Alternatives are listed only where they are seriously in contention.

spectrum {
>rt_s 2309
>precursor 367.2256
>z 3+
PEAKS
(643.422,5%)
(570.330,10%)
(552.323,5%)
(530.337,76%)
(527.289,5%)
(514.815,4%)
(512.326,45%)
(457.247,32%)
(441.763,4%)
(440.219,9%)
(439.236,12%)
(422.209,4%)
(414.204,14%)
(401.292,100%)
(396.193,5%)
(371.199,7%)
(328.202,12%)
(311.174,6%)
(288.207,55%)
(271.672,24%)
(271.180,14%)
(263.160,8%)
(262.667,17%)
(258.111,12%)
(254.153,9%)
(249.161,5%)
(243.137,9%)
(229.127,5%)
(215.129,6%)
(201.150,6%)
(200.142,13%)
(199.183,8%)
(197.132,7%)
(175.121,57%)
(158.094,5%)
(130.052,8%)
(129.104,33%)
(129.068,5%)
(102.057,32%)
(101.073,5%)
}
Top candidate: AKQELELIR, high
Modifications: none; Elemental formula: C48H86N14O15; Calculated monoisotopic mass: 1098.6397 Da; Intensity explained: 77%; Bonds covered: 8 of 8; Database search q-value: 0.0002; Protein match: Phosphoenolpyruvate-protein phosphotransferase (ptsP, A0AAW9K5H8); Protein positions: 51-59; Organism: Carnobacterium maltaromaticum; Neutral mass: 1098.655 Da
Ion assignments:
mz,ion
101.073,Imm-Q
102.057,Imm-E
158.094,y1-NH3+
175.121,y1+
200.142,b2+
201.150,y3++
229.127,b4++
243.137,internal EL
258.111,internal QE
271.180,y2-NH3+
288.207,y2+
311.174,b3-NH3+
328.202,b3+
371.199,internal QEL
401.292,y3+
439.236,b4-H2O+
440.219,b4-NH3+
441.763,y7-H2O++
457.247,b4+
512.326,y4-H2O+
514.815,y8++
530.337,y4+
552.323,b5-H2O+
570.330,b5+
643.422,y5+

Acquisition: The sample: material: bacterial cells; medium: meat simulation medium; time: exponential growth phase. Proteins were proteolysed with trypsin. Fragmentation: HCD; instrument: Q Exactive HF-X.